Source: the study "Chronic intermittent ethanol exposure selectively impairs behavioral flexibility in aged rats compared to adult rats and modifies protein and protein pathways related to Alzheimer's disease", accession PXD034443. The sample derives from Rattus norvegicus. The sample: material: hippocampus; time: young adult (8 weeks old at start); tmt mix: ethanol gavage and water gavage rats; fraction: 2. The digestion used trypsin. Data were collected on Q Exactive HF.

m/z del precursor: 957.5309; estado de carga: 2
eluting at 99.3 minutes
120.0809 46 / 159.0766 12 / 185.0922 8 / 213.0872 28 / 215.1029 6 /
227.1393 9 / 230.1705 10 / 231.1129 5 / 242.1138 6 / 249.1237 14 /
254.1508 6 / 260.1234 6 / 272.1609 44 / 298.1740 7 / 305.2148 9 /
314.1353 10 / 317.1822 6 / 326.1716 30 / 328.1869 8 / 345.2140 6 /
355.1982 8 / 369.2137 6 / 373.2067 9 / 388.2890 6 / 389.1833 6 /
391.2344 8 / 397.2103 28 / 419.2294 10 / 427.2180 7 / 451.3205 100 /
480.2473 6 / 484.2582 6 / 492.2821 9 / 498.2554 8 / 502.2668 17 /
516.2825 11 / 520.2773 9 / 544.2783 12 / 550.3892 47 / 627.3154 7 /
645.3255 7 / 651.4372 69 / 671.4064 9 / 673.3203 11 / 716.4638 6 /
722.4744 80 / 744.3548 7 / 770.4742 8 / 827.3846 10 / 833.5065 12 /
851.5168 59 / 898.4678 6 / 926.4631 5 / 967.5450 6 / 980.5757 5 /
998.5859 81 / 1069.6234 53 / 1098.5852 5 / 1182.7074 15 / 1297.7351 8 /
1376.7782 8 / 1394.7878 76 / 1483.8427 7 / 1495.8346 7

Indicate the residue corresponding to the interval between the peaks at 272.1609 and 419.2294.
The gap amounts to 147.0685; the matching residue is phenylalanine (F) at residue mass 147.0684.

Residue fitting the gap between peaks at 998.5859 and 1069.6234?
The interval measures 71.0375 and matches alanine (A), residue mass 71.0371.

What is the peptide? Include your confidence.
TGLFTPDLAFEATVK[TMTpro]
Chance of being right: 99%

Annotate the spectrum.
- 120.0809: immonium F
- 159.0766: b2
- 185.0922: internal PD-CO
- 213.0872: internal PD
- 231.1129: internal FT-H2O
- 249.1237: internal FT
- 254.1508: b3-H2O
- 272.1609: b3
- 305.2148: tag ion
- 314.1353: internal TPD
- 326.1716: internal PDL
- 391.2344: a4
- 397.2103: internal PDLA
- 419.2294: b4
- 427.2180: internal TPDL
- 451.3205: y1
- 492.2821: a5
- 502.2668: b5-H2O
- 520.2773: b5
- 544.2783: internal PDLAF
- 550.3892: y2
- 651.4372: y3
- 673.3203: internal PDLAFE
- 722.4744: y4
- 833.5065: y5-H2O
- 851.5168: y5
- 898.4678: b9-H2O
- 980.5757: y6-H2O
- 998.5859: y6
- 1069.6234: y7
- 1182.7074: y8
- 1297.7351: y9
- 1376.7782: y10-H2O
- 1394.7878: y10
- 1495.8346: y11

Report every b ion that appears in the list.
b2, b3, b4 and b5.